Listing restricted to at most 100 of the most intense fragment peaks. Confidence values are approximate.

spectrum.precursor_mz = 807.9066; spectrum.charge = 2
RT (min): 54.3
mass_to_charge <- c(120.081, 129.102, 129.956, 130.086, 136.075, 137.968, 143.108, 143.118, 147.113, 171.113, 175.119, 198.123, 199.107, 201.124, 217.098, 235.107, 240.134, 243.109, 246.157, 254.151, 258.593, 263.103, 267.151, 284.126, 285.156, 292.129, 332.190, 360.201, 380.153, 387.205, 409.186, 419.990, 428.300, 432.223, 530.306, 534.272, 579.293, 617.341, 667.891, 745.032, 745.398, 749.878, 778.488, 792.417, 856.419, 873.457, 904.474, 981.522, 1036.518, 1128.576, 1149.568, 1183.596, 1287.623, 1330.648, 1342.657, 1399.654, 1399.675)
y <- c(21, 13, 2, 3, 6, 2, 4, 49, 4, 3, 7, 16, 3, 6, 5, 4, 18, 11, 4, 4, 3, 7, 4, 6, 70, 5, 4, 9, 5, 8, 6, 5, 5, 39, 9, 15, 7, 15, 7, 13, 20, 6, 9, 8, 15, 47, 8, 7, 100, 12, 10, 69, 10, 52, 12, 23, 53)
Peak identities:
120.081 F immonium
136.075 Y immonium
143.118 a1
171.113 b1
175.119 y1
246.157 y2
285.156 b2
292.129 YQ internal
360.201 y3
409.186 NFF internal
432.223 b3
530.306 y5
579.293 b4
617.341 y6
745.398 y7
856.419 y8-NH3
873.457 y8
1036.518 y9
1183.596 y10
1330.648 y11
Leading candidate: [Carbamidomethyl]-LNFFYQQSAVNAR
Estimated confidence: 85%
Lower-ranked matches: none of these, probability 15%
PTMs: carbamidomethylation on the N-terminus
Matched intensity: 62%
Observed mass: 1613.799 Da
Residues the ladder does not order: A9-V10

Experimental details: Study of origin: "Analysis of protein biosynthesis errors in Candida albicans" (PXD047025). The specimen is from Candida albicans. Sample details: strain: T0; genotype: wild type; material: cells; medium: YPD; time: exponential phase (OD 1.0-1.5). Peptides were generated by digestion with trypsin. These spectra were measured on Q Exactive.